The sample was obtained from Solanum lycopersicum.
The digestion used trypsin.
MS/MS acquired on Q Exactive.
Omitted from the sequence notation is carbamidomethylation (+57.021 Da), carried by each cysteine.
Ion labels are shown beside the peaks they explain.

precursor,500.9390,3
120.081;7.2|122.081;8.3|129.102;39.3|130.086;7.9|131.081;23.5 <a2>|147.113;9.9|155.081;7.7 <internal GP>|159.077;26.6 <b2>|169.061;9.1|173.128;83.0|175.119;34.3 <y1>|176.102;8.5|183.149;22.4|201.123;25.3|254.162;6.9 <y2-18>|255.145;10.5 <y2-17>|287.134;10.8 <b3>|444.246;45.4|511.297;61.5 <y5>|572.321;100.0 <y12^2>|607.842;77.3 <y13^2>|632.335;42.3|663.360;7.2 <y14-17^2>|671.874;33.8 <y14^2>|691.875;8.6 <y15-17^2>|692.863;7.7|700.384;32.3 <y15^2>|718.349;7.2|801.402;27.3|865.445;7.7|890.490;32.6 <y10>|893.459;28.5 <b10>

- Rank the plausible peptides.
  TGQAPRPAGGPPAAPR
Conf.: 0.99
Next best: none